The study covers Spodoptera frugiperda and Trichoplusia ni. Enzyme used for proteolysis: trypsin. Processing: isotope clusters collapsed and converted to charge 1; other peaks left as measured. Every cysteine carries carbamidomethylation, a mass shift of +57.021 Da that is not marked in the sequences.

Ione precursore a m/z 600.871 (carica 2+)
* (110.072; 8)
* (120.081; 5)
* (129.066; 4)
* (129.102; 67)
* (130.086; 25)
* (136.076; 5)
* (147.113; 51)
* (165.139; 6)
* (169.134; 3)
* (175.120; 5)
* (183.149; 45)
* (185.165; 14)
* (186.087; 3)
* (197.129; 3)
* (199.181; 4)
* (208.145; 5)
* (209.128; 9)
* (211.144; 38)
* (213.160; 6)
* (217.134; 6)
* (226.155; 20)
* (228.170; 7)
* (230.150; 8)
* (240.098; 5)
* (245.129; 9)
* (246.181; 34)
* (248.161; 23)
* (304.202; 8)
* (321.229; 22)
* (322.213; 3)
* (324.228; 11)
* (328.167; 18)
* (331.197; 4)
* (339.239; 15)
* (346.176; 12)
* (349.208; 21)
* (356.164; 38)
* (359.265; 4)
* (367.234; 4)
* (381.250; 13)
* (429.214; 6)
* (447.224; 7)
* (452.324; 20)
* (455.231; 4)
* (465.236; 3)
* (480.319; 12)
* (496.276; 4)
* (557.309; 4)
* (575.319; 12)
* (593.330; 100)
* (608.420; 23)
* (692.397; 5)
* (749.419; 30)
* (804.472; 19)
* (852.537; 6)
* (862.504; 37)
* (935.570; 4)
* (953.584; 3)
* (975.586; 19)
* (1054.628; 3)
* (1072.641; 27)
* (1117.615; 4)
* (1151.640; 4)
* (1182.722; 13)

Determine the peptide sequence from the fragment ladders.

Precursor at m/z 600.871 and 2+, hence neutral mass 1199.727 Da.

y series (read from the C-terminus; start 19.018, water plus a proton):
y1 147.113: +128.095 = K
y2 248.161: +101.048 = T
y3 349.208: +101.047 = T
y4 496.276: +147.068 = F
y5 593.330: +97.054 = P
y6 692.397: +99.067 = V
y7 749.419: +57.022 = G
y8 862.504: +113.085 = L/I
y9 975.586: +113.082 = L/I
y10 1072.641: +97.055 = P
MH+ minus the last y ion: 128.09 = K

b series (read from the N-terminus; start 1.007, a proton):
b2 226.155: +225.148 = tentatively K + P, order unknown
b3 339.239: +113.084 = L/I
b4 452.324: +113.085 = L/I
b 852.537: +400.213 = a gap (residues unknown)
b 953.584: +101.047 = T
b 1054.628: +101.044 = T
Taking water and the last b ion from MH+ leaves 128.10 = K

Calculated mass 1199.728 Da; matched peptide KPLLGVPFTTK. The ladders do not distinguish L from I.

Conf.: very strong
Matched peaks:
m/z 120.081: imm(F)
m/z 129.102: y1-H2O+
m/z 130.086: y1-NH3+
m/z 147.113: y1+
m/z 169.134: int. VP-CO
m/z 183.149: int. PL-CO
m/z 197.129: int. VP
m/z 208.145: b2-H2O+
m/z 209.128: b2-NH3+
m/z 211.144: int. PL
m/z 217.134: int. PF-CO
m/z 226.155: b2+
m/z 230.150: y2-H2O+
m/z 245.129: int. PF
m/z 248.161: y2+
m/z 321.229: b3-H2O+
m/z 322.213: b3-NH3+
m/z 324.228: int. PLL
m/z 328.167: int. PFT-H2O
m/z 331.197: y3-H2O+
m/z 339.239: b3+
m/z 346.176: int. PFT
m/z 349.208: y3+
m/z 367.234: int. LGVP
m/z 381.250: int. PLLG
m/z 447.224: int. PFTT
m/z 452.324: b4+
m/z 480.319: int. PLLGV
m/z 496.276: y4+
m/z 575.319: y5-H2O+
m/z 593.330: y5+
m/z 692.397: y6+
m/z 749.419: y7+
m/z 852.537: b8+
m/z 862.504: y8+
m/z 935.570: b9-H2O+
m/z 953.584: b9+
m/z 975.586: y9+
m/z 1054.628: b10+
m/z 1072.641: y10+